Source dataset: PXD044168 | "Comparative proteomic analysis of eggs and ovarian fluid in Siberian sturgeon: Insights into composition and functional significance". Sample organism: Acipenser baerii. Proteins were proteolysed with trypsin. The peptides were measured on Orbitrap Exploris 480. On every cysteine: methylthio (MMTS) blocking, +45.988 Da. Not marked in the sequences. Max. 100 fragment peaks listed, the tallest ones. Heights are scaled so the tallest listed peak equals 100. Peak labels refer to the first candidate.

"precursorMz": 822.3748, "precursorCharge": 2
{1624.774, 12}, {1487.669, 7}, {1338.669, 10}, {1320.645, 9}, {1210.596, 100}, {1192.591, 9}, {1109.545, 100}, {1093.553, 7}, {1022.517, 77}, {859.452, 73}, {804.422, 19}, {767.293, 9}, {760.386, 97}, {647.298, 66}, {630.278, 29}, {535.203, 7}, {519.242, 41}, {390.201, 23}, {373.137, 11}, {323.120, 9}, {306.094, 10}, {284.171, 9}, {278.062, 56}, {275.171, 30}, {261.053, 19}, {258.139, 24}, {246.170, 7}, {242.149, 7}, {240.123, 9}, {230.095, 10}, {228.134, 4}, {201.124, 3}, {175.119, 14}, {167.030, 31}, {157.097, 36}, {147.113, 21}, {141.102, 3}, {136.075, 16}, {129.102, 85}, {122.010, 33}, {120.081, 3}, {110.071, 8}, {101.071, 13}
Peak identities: 147.113 = y1 +K, 275.171 = y2 +Q, 390.201 = y3 +D, 519.242 = y4 +E, 647.298 = y5 +Q, 760.386 = y6 +I, 859.452 = y7 +V, 1022.517 = y8 +Y, 1109.545 = y9 +S, 1210.596 = y10 +T, 1338.669 = y11 +Q, 1487.669 = y12 +C, 157.097 = b2 +GV, 306.094 = b3 +C, 535.203 = b5 +QT, 630.278 = y5-NH3, 1192.591 = y10-H2O, 1320.645 = y11-H2O, 767.293 = b7-H2O, 129.102 = a2, 242.149 = int IQ, 278.062 = int CQ, 373.137 = int QED, 101.071 = immonium Q, 136.075 = immonium Y
Best candidate: GVCQTSYVIQEDQK
Estimated confidence: near certain, 99%
Mods: only the fixed ones
Elemental formula: C68H110N18O25S2
Precursor mass error: +1.2 ppm
Explained intensity: 81%
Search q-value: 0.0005
Precursor neutral mass: 1642.735 Da